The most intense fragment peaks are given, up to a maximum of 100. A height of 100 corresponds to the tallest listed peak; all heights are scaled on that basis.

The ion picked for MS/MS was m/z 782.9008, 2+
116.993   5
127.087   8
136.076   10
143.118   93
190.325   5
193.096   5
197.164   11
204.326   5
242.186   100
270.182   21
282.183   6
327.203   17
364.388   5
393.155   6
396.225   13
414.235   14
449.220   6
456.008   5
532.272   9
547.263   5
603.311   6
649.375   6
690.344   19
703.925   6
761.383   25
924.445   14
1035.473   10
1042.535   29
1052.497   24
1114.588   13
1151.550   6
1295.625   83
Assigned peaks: 532.272 -> y5; 603.311 -> y6; 690.344 -> y7; 761.383 -> y8; 924.445 -> y9; 1052.497 -> y10; 1295.625 -> y13; 270.182 -> b2; 327.203 -> b3; 414.235 -> b4; 1035.473 -> y10-NH3; 396.225 -> b4-H2O; 143.118 -> a1; 242.186 -> a2; 136.076 -> imm. Y
Match: [+57.0215]-LVGSVQYASAEQAGK - fair
Observed mass: 1563.787 Da

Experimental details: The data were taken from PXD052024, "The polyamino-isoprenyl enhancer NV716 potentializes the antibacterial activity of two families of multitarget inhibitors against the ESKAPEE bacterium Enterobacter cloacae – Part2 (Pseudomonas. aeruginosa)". The analysed material came from Pseudomonas aeruginosa BWHPSA046. The enzyme used for digestion was trypsin. The experiment used Q Exactive Plus as its mass spectrometer. Where isotope peaks gave a fragment's charge, it was converted to its singly charged m/z.